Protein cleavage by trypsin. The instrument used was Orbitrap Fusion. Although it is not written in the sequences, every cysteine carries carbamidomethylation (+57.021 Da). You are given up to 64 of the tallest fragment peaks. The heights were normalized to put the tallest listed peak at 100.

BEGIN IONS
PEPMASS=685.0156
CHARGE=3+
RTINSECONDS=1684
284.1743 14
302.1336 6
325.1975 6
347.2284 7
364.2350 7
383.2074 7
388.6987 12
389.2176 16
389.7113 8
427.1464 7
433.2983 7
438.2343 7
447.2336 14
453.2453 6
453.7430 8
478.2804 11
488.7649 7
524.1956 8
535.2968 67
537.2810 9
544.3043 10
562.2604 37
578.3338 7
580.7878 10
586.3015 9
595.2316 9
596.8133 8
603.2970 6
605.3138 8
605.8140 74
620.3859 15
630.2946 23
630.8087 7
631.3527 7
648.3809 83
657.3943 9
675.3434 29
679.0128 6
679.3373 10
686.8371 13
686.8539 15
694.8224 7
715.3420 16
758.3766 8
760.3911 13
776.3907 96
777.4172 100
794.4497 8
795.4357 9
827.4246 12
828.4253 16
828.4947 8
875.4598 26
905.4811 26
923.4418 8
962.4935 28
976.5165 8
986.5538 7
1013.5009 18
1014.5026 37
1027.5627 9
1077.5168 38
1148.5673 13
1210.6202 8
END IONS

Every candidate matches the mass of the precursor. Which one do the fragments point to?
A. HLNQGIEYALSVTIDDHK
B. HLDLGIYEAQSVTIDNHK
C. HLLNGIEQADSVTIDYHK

HLLNGIEQADSVTIDYHK, listed as C.

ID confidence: 0.99
Matched peaks: 284.1743 y2, 302.1336 DSV internal, 364.2350 b3, 388.6987 y6^2, 389.2176 b7^2, 438.2343 y7^2, 447.2336 y3, 453.2453 b8^2, 478.2804 b4, 488.7649 b9^2, 535.2968 b5, 562.2604 y4, 580.7878 b11-18^2, 620.3859 a6, 630.2946 y11-17^2, 630.8087 b12-17^2, 631.3527 b6-17, 648.3809 b6, 675.3434 y5, 679.0128 precursor-18^3, 679.3373 precursor-17^3, 694.8224 y12-17^2, 758.3766 y6-18, 760.3911 b7-17, 776.3907 y6, 777.4172 b7, 875.4598 y7, 905.4811 b8, 962.4935 y8, 976.5165 b9, 1077.5168 y9, 1148.5673 y10